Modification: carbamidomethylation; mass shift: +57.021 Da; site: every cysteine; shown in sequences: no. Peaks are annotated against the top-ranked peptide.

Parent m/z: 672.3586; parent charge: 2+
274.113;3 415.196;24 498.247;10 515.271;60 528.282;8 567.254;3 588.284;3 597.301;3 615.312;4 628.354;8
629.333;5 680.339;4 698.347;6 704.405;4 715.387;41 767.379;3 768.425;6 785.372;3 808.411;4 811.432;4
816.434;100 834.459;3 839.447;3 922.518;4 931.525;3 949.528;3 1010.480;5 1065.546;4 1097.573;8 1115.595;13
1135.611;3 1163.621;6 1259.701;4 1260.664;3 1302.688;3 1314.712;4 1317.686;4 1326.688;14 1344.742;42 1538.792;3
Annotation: 515.27 = y(4), 628.35 = y(5), 715.39 = y(6), 816.43 = y(7), 1115.60 = y(9), 415.20 = b(3), 528.28 = b(4), 629.33 = b(5), 498.25 = y(4)-NH3, 698.35 = b(6)-H2O, 811.43 = b(7)-H2O
Interpretation: LDWLTSIPWGR
Match probability: 0.99
Molecular formula: C64H94N16O16 | Calculated mass: 1342.7034 Da | Precursor error: -0.5 ppm | Intensity explained: 64% | Bond coverage: 6 of 10 | Termini: one end was not made by the enzyme | Order not shown by the fragments: L1-D2, P8-R11

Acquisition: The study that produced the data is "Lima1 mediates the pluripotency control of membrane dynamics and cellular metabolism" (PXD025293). The analysed material came from Mus musculus. The peptides result from digestion with trypsin. Data acquired on timsTOF Pro. Where isotope peaks gave a fragment's charge, it was converted to its singly charged m/z.